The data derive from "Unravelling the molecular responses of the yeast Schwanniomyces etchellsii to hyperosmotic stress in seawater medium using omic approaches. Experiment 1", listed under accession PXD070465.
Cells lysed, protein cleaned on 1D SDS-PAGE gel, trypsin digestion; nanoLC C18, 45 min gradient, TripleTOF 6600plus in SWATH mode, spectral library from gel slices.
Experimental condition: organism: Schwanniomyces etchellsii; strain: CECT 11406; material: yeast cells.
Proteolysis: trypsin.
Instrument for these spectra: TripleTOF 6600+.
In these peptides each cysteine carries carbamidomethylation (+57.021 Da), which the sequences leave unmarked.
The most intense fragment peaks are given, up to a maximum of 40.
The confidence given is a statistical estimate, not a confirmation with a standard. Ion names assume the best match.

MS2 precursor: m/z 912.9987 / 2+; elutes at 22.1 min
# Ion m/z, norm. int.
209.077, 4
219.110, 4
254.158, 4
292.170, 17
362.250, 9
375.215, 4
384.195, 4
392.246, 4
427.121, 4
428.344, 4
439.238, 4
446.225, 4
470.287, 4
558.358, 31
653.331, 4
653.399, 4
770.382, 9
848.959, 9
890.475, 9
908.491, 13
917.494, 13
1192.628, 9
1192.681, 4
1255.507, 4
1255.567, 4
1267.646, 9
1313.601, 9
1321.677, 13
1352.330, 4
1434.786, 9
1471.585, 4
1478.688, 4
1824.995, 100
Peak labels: 1824.995 p, 558.358 y5, 292.170 b2, 908.491 b7, 917.494 y8, 1321.677 y11, 1267.646 b10, 1434.786 y12, 890.475 b7-H2O, 1192.628 y10
Proposed peptide: YKVIEFQPFDPVSKK, 90%
Elemental formula: C88H133N19O23; Calculated monoisotopic mass: 1823.9822 Da; Share of listed intensity explained: 67%; Bond coverage: 6 of 14; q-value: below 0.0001; Observed mass: 1823.983 Da; Order not shown by the fragments: Y1-K2, F6-Q7, P8-D10, P11-K15